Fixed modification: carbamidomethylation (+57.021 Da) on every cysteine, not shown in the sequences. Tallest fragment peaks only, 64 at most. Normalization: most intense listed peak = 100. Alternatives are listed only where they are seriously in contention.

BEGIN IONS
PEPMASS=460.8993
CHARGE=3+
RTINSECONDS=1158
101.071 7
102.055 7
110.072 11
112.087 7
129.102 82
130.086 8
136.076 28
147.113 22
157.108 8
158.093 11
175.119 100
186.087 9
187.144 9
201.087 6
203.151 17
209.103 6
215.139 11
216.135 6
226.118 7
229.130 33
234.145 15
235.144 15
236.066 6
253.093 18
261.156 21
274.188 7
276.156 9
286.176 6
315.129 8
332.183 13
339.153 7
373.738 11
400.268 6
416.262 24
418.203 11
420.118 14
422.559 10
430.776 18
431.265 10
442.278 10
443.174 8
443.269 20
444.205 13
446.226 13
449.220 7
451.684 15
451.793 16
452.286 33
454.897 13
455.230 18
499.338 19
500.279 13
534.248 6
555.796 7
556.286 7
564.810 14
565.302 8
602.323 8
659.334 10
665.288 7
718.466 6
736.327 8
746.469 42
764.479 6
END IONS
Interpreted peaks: 147.113 is y1, 400.268 is y3, 499.338 is y4, 500.279 is y8++, 564.810 is y9++, 422.559 is y10+++, 253.093 is b2, 129.102 is y1-H2O, 130.086 is y1-NH3, 555.796 is y9-H2O++, 556.286 is y9-NH3++, 454.897 is parent-H2O+++, 455.230 is parent-NH3+++, 101.071 is imm(Q), 102.055 is imm(E), 110.072 is imm(H), 112.087 is imm(R-NH3)
Putative peptide: DHEEQDKVRPK
Confidence in the match: high, 99%
PTMs: none; Calculated mass: 1379.6793 Da; Intensity explained: 28%; Bond coverage: 6 of 10; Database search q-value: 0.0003; Protein's organism: Homo sapiens; Precursor neutral mass: 1379.676 Da; Residues the ladder does not order: E4-K7, R9-P10

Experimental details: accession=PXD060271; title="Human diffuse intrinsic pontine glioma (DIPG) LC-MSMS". The sample was sourced from Homo sapiens. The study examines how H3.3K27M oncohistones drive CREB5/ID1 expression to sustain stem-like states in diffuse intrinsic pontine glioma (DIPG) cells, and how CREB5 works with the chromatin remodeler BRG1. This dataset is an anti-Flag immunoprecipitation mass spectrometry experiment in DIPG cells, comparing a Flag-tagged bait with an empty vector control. Protease used: trypsin. Spectra were recorded on Q Exactive HF using HCD fragmentation.